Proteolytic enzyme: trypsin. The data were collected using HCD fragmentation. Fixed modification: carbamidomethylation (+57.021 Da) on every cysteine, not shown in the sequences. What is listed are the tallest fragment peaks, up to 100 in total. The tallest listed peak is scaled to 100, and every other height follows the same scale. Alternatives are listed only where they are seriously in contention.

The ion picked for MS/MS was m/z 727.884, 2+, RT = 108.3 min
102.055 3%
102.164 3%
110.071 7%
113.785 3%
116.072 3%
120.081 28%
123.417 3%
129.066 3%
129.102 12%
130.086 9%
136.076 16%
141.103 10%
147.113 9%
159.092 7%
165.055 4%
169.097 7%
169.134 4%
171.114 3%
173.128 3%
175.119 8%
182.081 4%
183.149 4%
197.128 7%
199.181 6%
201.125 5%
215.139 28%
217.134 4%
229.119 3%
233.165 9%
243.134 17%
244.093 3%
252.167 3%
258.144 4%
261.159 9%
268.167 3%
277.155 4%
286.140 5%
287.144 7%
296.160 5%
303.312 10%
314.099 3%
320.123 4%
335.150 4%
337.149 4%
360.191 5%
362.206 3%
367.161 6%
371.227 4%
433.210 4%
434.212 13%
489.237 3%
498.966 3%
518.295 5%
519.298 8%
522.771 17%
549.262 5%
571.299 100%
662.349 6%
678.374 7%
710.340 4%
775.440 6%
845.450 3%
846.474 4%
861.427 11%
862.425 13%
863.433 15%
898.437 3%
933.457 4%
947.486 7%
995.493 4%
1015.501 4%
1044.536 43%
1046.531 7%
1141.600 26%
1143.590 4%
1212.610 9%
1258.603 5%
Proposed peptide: EIAPPGDLLECLK
Estimated confidence: confident
Modifications: only the fixed ones
Calculated monoisotopic mass: 1453.7487 Da
Explained intensity: 50%
Matched peaks: a1 102.055, y1-H2O 129.102, y1-NH3 130.086, internal AP-CO 141.103, y1 147.113, internal AP 169.097, a2 215.139, internal DL 229.119, b2 243.134, internal GDL 286.140, b3-H2O 296.160, internal PPGD 367.161, y9++ 522.771, y4 549.262, y10++ 571.299, y5 662.349, y6 775.440, y8 947.486, y9 1044.536, y10 1141.600, y11 1212.610